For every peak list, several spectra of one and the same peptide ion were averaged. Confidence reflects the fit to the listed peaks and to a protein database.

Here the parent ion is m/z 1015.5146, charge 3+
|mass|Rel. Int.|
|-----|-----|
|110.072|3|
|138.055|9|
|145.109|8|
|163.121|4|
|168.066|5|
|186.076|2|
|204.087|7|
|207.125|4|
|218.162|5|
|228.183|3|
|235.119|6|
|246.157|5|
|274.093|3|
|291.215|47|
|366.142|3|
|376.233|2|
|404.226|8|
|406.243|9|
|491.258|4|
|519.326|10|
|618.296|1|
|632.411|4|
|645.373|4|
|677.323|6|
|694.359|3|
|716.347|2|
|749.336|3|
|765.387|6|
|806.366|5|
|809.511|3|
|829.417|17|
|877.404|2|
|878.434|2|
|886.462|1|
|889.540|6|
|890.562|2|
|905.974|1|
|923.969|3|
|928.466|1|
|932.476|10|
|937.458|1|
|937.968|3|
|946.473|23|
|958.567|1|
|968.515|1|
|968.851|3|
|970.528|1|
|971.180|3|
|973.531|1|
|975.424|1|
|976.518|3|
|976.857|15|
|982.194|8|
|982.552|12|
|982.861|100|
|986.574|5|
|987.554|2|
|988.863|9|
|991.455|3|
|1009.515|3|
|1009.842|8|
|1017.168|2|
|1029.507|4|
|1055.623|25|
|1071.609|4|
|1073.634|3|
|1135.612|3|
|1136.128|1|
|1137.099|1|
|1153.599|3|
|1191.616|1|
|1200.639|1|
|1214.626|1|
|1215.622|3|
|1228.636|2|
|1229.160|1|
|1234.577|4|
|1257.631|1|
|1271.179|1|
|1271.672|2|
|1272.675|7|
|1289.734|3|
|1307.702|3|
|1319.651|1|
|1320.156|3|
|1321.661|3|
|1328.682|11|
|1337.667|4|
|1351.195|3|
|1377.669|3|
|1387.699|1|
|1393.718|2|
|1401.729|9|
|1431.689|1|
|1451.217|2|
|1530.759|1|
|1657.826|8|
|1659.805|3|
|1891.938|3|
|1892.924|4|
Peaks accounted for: y1 +K(+144.10) at 291.22, y2 +D at 406.24, y3 +I at 519.33, y4 +I at 632.41, y7 +GSL at 889.54, y9 +PS(+79.97) at 1153.60, y11 +PH at 1387.70, y11^2 at 694.36, b1 +(+144.10)-T at 246.16, b3 +SA at 404.23, b4 +S at 491.26, b6 +GE at 677.32, b7 +E at 806.37, b8 +A at 877.40, b11 +NSR at 1234.58, b14^2 +PVV at 765.39, b15 +Q at 1657.83, b15^2 at 829.42, b17 +PH at 1891.94, b17^2 at 946.47, b24^2 at 1320.16, b25^2 +D at 1377.67, y8-H3PO4 at 958.57, y9-H3PO4 at 1055.62, y11-H3PO4 at 1289.73, y11-H3PO4^2 at 645.37, y25-H3PO4^2 at 1351.20, b17-NH3^2 at 937.97, b19-H3PO4^2 at 1029.51, b23-H3PO4^2 at 1214.63, b25-H3PO4^2 at 1328.68, a1 at 218.16, a3 at 376.23, p-H3PO4^3 at 982.86, p-H2O^3 at 1009.52, p-NH3^3 at 1009.84, int(PH-CO) at 207.13, int(PH) at 235.12, imm. H at 110.07, cleaved tag at 145.11, b17 iso1 at 1892.92
Assignment: (+144.10)-TSASGEEANSRPVVQPHPS(+79.97)GSLIIDK(+144.10), very strong, 98%
Bonds covered: 15 of 25
Protein match: PDZ and LIM domain protein 1 (Pdlim1, O70400)
Position in protein: 165-190
Species: Mus musculus
Order taken from the database: S2-A3, G5-E6, N9-R11, P12-V14, P16-H17, P18-S19, G20-L22

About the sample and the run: Origin (species): Mus musculus. Fragment ions were generated by HCD.